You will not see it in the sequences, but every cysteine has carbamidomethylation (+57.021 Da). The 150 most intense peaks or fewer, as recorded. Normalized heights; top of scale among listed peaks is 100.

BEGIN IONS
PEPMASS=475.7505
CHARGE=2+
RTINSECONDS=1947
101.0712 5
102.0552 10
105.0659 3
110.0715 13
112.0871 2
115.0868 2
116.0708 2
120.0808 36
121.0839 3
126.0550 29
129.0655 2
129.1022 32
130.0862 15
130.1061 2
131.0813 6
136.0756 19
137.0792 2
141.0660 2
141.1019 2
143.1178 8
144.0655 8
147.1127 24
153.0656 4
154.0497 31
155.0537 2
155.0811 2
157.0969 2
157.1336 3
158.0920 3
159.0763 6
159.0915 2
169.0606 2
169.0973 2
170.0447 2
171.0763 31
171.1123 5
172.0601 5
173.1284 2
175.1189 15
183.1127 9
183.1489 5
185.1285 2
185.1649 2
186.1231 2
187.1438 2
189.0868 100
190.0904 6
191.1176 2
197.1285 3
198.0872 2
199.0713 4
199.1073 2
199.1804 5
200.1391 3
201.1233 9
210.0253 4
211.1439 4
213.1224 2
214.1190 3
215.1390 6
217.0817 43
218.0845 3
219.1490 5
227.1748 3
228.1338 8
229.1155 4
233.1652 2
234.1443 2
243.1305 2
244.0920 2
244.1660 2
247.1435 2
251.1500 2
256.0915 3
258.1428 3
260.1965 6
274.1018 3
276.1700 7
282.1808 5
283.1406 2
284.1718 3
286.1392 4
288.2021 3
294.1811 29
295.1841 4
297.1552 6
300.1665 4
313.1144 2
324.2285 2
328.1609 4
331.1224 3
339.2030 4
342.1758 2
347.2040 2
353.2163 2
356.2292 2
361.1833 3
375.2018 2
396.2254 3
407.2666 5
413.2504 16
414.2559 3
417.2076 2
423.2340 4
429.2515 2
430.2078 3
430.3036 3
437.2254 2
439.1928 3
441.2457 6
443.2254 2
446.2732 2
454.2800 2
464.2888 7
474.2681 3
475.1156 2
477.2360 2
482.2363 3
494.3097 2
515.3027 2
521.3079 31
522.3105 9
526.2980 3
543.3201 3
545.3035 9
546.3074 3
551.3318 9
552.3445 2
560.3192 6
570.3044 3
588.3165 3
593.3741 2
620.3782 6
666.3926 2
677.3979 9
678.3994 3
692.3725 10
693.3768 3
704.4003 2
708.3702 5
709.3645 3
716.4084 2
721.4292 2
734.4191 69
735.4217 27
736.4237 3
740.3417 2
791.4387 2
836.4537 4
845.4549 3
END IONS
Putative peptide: SEGGVGGLFK
P(correct): 99%
Modified residues: none | Chemical formula: C42H67N11O14 | Matched intensity: 52% | Bonds covered: 8 of 9 | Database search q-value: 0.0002 | Residues the ladder does not order: S1-E2
Fragment ions: immonium E 102.06, immonium F 120.08, immonium F isotope 121.08, y_1-H2O 129.10, y_1-NH3 130.09, y_1-H2O isotope 130.11, int. GL-CO 143.12, y_1 147.11, int. GV 157.10, int. GL 171.11, a_2 189.09, a_2 isotope 190.09, b_2-H2O 199.07, int. GGV 214.12, b_2 217.08, b_2 isotope 218.08, int. GGL 228.13, int. EGG 244.09, b_3-H2O 256.09, b_3 274.10, y_2-H2O 276.17, y_2 294.18, y_2 isotope 295.18, b_4-H2O 313.11, b_4 331.12, y_7 2+ 339.20, int. GGLF 375.20, y_3 407.27, y_9-H2O 2+ 423.23, y_4-H2O 446.27, y_4 464.29, y_5 521.31, y_5 isotope 522.31, y_6 620.38, y_7 677.40, y_7 isotope 678.40, y_8 734.42, y_8 isotope 735.42, y_8 2nd isotope 736.42, y_9-H2O 845.45

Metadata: organism=Nicotiana benthamiana. Conditions of this sample: material: leaf GFP affinity capture eluate; extract: GFP-Trap pull-down, in-gel trypsin digest. The proteins were cleaved with trypsin. Instrument for these spectra: Q Exactive.